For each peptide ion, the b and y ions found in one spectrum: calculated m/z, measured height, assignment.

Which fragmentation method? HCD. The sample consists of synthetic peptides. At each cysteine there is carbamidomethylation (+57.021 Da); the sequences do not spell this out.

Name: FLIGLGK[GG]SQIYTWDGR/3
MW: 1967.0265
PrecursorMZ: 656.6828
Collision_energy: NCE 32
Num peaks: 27
175.119 9 y1
232.140 48 y2
261.160 71 b2
317.651 2 y5^2
347.167 20 y3
374.244 4 b3
399.182 2 y6^2
431.265 11 b4
529.803 2 b9^2
533.247 36 y4
544.349 3 b5
586.345 3 b10^2
634.294 74 y5
684.339 5 y10^2
712.849 10 y11^2
769.392 6 y12^2
797.358 100 y6
797.902 15 y13^2
843.509 5 b7
854.444 20 y14^2
910.442 34 y7
930.541 2 b8
1038.500 17 y8
1058.599 7 b9
1125.532 52 y9
1171.683 2 b10
1424.692 6 y11

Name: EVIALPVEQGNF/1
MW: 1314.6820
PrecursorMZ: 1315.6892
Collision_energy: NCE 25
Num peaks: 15
342.202 3 b3
413.239 19 b4
465.209 4 y4
526.324 15 b5
594.252 5 y5
623.376 4 b6
722.445 4 b7
790.373 100 y7
851.487 4 b8
903.457 14 y8
974.494 5 y9
979.546 5 b9
1036.567 3 b10
1087.578 2 y10
1150.610 2 b11

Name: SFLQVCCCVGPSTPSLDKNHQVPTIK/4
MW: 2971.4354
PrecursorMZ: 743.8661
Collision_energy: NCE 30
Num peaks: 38
147.113 6 y1
235.108 41 b2
260.197 5 y2
348.192 20 b3
458.297 52 y4
476.250 22 b4
492.944 8 y13^3
526.626 1 y14^3
532.814 1 y9^2
557.366 6 y5
575.319 24 b5
587.988 14 y16^3
606.995 10 y17^3
646.870 2 y11^2
685.424 4 y6
690.386 5 y12^2
693.362 1 y19^3
735.349 9 b6
738.912 81 y13^2
746.705 2 y20^3
789.436 18 y14^2
800.049 7 y21^3
822.483 4 y7
832.952 15 y15^2
881.478 58 y16^2
895.380 4 b7
909.989 100 y17^2
936.526 5 y8
959.523 17 y18^2
1039.539 6 y19^2
1055.411 8 b8
1064.621 5 y9
1119.554 5 y20^2
1179.648 4 y10
1199.569 2 y21^2
1211.501 3 b10
1249.103 2 y22^2
1476.817 6 y13

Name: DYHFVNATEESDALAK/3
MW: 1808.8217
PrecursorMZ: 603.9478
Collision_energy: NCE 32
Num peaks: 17
147.113 4 y1
218.150 9 y2
331.234 4 y3
388.672 2 b6^2
402.271 6 y4
416.156 11 b3
424.190 2 b7^2
474.714 1 b8^2
517.298 4 y5
563.225 9 b4
604.330 100 y6
662.293 8 b5
733.373 17 y7
776.336 9 b6
847.373 9 b7
862.415 13 y8
963.463 3 y9

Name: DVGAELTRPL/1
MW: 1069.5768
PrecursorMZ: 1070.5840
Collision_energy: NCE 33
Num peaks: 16
215.103 5 b2
229.155 17 y2
272.124 10 b3
343.161 12 b4
385.256 7 y3
472.204 21 b5
486.303 7 y4
585.288 14 b6
599.388 27 y5
686.336 6 b7
728.430 2 y6
799.467 2 y7
842.437 53 b8
856.489 5 y8
939.489 3 b9
955.557 100 y9

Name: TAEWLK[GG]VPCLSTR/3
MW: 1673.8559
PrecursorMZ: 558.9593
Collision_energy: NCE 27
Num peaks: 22
173.092 19 b2
175.119 4 y1
302.135 9 b3
363.199 6 y3
367.187 59 y6^2
416.721 5 y7^2
422.222 2 b6^2
476.283 9 y4
488.214 7 b4
537.790 10 y8^2
594.332 13 y9^2
601.298 10 b5
636.313 11 y5
687.372 12 y10^2
700.356 5 b11^2
733.366 100 y6
751.893 5 y11^2
832.435 16 y7
843.436 10 b6
942.504 9 b7
1074.572 4 y8
1187.656 2 y9

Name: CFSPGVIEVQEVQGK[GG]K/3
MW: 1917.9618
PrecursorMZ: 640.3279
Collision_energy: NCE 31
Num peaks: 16
147.113 42 y1
308.106 14 b2
389.251 27 y2
395.138 49 b3
446.272 61 y3
574.331 57 y4
648.281 100 b6
673.399 55 y5
761.365 41 b7
762.923 37 y13^2
802.442 65 y6
890.408 42 b8
930.500 44 y7
989.476 18 b9
1029.569 22 y8
1158.611 12 y9

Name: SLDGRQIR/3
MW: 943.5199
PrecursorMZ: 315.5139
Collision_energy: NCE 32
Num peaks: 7
175.119 53 y1
201.123 12 b2
288.203 18 y2
315.196 100 y5^2
372.709 93 y6^2
416.262 32 y3
429.251 8 y7^2

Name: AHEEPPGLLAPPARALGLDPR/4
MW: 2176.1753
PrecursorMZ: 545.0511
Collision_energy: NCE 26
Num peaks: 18
175.119 2 y1
272.172 100 y2
359.661 2 b7^2
388.228 9 y11^3
416.203 21 b8^2
467.188 5 b4
472.745 13 b9^2
508.264 4 b10^2
533.312 7 y10^2
564.241 3 b5
581.838 54 y11^2
617.357 22 y12^2
673.899 10 y13^2
718.315 22 b7
758.952 2 y15^2
831.400 53 b8
944.484 6 b9
1015.521 5 b10

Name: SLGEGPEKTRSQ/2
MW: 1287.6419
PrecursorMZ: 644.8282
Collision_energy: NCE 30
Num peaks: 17
147.076 4 y1
201.123 17 b2
234.108 4 y2
258.145 12 b3
387.187 12 b4
390.210 8 y3
423.227 8 y7^2
451.738 62 y8^2
491.257 17 y4
516.259 17 y9^2
528.278 8 b10^2
544.770 100 y10^2
601.312 12 y11^2
619.352 12 y5
845.448 25 y7
902.469 42 y8
1088.533 25 y10

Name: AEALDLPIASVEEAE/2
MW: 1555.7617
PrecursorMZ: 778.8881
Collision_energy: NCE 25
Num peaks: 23
148.060 39 y1
201.087 26 b2
219.098 50 y2
272.124 29 b3
348.140 14 y3
385.208 16 b4
477.183 16 y4
500.235 57 b5
576.251 10 y5
613.319 82 b6
663.283 17 y6
710.372 15 b7
734.320 18 y7
823.456 17 b8
847.404 2 y8
894.493 22 b9
944.457 100 y9
981.525 12 b10
1057.541 11 y10
1080.594 4 b11
1209.636 9 b12
1338.679 9 b13
1409.716 2 b14

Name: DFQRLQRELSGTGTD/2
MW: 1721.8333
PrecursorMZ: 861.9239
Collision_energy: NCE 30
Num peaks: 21
235.092 2 y2
263.103 2 b2
292.114 1 y3
450.183 2 y5
472.757 2 b7^2
537.278 5 b8^2
547.262 3 b4
593.820 3 b9^2
637.336 3 b10^2
650.299 2 y7
665.847 3 b11^2
666.847 1 y12^2
716.371 3 b12^2
730.876 2 y13^2
744.881 2 b13^2
788.405 2 b6
795.405 18 b14^2
804.410 100 y14^2
935.443 2 y9
1063.501 2 y10
1176.585 3 y11